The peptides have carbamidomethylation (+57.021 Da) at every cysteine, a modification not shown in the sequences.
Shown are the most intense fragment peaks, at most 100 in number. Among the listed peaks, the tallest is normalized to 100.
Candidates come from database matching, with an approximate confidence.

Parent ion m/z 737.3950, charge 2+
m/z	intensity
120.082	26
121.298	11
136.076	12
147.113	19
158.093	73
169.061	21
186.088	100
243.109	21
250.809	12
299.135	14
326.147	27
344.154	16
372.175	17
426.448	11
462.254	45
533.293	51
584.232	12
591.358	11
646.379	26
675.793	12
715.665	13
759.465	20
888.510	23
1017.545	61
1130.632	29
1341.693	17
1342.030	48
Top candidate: NAGTIEEILASVEK
ID confidence: 0.99
Mods: none; Formula: C63H108N16O24; Calculated monoisotopic mass: 1472.7722 Da; Error: +2.2 ppm; Share of listed intensity explained: 74%; Protein: DUF1750-domain-containing protein (SMACR_02833, A0A8S9A2K1); Protein positions: 436-449; Measured neutral mass: 1472.775 Da; Order taken from the database: N1-A2, S11-E13
What each peak is: [(186.088, "b2"), (158.093, "a2"), (1017.545, "y9"), (533.293, "y5"), (462.254, "y4"), (1130.632, "y10"), (326.147, "b4-H2O"), (646.379, "y6"), (888.510, "y8"), (169.061, "b2-NH3"), (243.109, "b3"), (759.465, "y7"), (147.113, "y1"), (372.175, "internal-IEE"), (344.154, "b4")]

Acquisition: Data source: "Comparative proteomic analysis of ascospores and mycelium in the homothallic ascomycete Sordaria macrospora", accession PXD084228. Species: Sordaria macrospora. Conditions of this sample: genotype: wild type; medium: SWG medium. Protease used: trypsin. Fragmentation by HCD; spectra measured on Q Exactive HF.